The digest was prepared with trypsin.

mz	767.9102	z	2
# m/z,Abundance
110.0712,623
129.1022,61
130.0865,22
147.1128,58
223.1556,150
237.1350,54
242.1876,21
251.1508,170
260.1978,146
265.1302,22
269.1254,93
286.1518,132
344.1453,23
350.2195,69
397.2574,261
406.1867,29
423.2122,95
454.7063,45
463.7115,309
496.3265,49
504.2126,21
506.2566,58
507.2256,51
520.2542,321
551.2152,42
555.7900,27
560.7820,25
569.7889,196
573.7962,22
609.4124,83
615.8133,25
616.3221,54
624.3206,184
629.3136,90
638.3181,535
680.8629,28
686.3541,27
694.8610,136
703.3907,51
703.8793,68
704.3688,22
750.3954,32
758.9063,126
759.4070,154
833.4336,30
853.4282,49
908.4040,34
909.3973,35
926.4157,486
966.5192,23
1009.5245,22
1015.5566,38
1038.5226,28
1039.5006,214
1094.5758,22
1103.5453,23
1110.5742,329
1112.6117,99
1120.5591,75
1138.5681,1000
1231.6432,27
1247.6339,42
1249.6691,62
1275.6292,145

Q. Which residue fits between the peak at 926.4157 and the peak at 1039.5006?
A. Observed 113.0849, residue mass 113.0841, matched to leucine or isoleucine (L/I).

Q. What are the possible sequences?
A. {"ERHPGSFDIVHIK": "99%"}

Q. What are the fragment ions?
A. imm. H 110.0712, y1-18 129.1022, y1-17 130.0865, y1 147.1128, internal HI-28 223.1556, internal VH 237.1350, y2-18 242.1876, internal HI 251.1508, y2 260.1978, b2-17 269.1254, b2 286.1518, internal IVH 350.2195, y3 397.2574, b3-17 406.1867, b3 423.2122, b8-18^2 454.7063, b8^2 463.7115, y4 496.3265, internal PGSFD 504.2126, b10-18^2 560.7820, b10^2 569.7889, y5 609.4124, b11-18^2 629.3136, b11^2 638.3181, b12^2 694.8610, y12^2 703.3907, p-18^2 758.9063, p-17^2 759.4070, b8-18 908.4040, b8-17 909.3973, b8 926.4157, y9 1015.5566, b9 1039.5006, a10 1110.5742, y10 1112.6117, b10-18 1120.5591, b10 1138.5681, a11 1247.6339, y11 1249.6691, b11 1275.6292

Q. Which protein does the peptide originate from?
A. Small ribosomal subunit protein eS4 (RpS4, P41042), residues 199 to 211.

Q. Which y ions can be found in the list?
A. y1, y2, y3, y4, y5, y9, y10, y11 and y12.